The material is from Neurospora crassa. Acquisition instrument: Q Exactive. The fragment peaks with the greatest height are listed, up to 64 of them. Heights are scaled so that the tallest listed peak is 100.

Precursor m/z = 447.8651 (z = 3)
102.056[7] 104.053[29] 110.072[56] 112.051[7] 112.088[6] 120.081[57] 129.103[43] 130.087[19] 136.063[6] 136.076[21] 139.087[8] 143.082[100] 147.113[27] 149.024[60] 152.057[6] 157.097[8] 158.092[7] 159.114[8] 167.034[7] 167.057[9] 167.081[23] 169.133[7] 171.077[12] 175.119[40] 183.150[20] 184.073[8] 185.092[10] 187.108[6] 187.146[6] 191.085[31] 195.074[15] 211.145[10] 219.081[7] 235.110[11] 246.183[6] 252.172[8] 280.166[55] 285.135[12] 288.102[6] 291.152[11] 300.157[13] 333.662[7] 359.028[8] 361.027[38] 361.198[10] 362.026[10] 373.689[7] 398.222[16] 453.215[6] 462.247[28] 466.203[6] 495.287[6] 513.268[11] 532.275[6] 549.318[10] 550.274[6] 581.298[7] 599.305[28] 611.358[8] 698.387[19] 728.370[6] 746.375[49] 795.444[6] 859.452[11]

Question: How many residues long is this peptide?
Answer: 10 residues in total.

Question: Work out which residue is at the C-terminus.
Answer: That is arginine (R).

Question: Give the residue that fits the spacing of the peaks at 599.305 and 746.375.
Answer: The distance between the peaks is 147.070, which fits the residue mass of phenylalanine (F), 147.068.

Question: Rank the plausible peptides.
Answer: SMS(+79.97)PLFHTWR
Confidence: near certain
Next best: none

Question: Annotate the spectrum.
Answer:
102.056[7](unassigned) 104.053[29](Imm-M) 110.072[56](Imm-H) 112.051[7](unassigned) 112.088[6](Imm-R-NH3) 120.081[57](Imm-F) 129.103[43](unassigned) 130.087[19](unassigned) 136.063[6](unassigned) 136.076[21](unassigned) 139.087[8](unassigned) 143.082[100](unassigned) 147.113[27](unassigned) 149.024[60](unassigned) 152.057[6](unassigned) 157.097[8](unassigned) 158.092[7](y1-NH3) 159.114[8](unassigned) 167.034[7](unassigned) 167.057[9](unassigned) 167.081[23](unassigned) 169.133[7](unassigned) 171.077[12](unassigned) 175.119[40](y1) 183.150[20](unassigned) 184.073[8](unassigned) 185.092[10](unassigned) 187.108[6](unassigned) 187.146[6](unassigned) 191.085[31](a2) 195.074[15](unassigned) 211.145[10](unassigned) 219.081[7](b2) 235.110[11](unassigned) 246.183[6](unassigned) 252.172[8](unassigned) 280.166[55](unassigned) 285.135[12](unassigned) 288.102[6](b3-H3PO4) 291.152[11](y4-H2O 2+) 300.157[13](y4 2+) 333.662[7](unassigned) 359.028[8](unassigned) 361.027[38](unassigned) 361.198[10](y2) 362.026[10](unassigned) 373.689[7](y5 2+) 398.222[16](int(LFH)) 453.215[6](unassigned) 462.247[28](y3) 466.203[6](unassigned) 495.287[6](unassigned) 513.268[11](y8-H3PO4 2+) 532.275[6](unassigned) 549.318[10](unassigned) 550.274[6](unassigned) 581.298[7](y4-H2O) 599.305[28](y4) 611.358[8](unassigned) 698.387[19](unassigned) 728.370[6](y5-H2O) 746.375[49](y5) 795.444[6](unassigned) 859.452[11](y6)

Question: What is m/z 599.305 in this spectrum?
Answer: m/z 599.305 is identified as y4, representing the last 4 residues (HTWR), charge 1+.

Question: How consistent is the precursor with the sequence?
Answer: The calculated value is m/z 447.8652, and the resulting error is -0.2 ppm.